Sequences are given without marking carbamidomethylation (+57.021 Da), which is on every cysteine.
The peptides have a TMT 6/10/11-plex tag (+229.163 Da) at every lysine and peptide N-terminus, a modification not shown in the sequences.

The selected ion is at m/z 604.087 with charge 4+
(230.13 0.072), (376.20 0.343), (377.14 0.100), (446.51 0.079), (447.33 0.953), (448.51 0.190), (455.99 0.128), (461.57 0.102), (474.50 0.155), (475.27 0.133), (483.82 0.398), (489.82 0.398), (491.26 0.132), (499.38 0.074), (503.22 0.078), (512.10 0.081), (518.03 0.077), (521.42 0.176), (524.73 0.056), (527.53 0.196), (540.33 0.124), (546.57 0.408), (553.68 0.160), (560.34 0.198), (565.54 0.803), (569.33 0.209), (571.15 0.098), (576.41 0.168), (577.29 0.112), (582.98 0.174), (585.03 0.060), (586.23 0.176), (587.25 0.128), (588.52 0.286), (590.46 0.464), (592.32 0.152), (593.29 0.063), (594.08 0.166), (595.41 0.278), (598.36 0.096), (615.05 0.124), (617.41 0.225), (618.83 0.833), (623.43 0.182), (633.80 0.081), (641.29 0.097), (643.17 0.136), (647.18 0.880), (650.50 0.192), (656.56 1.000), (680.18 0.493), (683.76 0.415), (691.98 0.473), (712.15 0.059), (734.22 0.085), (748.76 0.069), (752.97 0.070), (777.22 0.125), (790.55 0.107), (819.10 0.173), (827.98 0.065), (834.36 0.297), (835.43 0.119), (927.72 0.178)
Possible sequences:
- DLTLREGDVHTLGCGIAK (confident)
Monoisotopic mass: 2412.3201 Da; Bonds covered: 10 of 17; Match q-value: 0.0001; Protein: Integrin alpha-V (Itgav, P43406); Species: Mus musculus; Residues whose order the peaks leave open: D1-D8
Fragment assignments: 656.56 [b16+++]; 447.33 [y2]; 565.54 [b8++]; 680.18 [b17+++]; 683.76 [b10++]; 546.57 [b13+++]; 489.82 [b11+++]; 376.20 [y1]; 834.36 [y6]; 617.41 [y4]; 560.34 [y3]; 448.51 [y2 M+1]; 927.72 [b15++ or y15++]; 819.10 [b13++]; 643.17 [y10++]; 615.05 [b9++]; 835.43 [y6 M+1]; 790.55 [b12++]; 377.14 [y1 M+1]; 524.73 [y8++]

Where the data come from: Origin (species): Mus musculus. Sample details: strain: C57BL/6J background; material: hippocampus; time: postnatal day 20; extract: total proteome (phospho-enrichment flow-through), high-pH reversed-phase fraction; tmt mix: 5 control and 5 Ndr1/2 double knockout hippocampi; fraction: high-pH fraction 4. The peptides come from proteins digested with trypsin. Spectra from Orbitrap Eclipse, fragmentation method CID. Fragment tolerance: 0.5 m/z.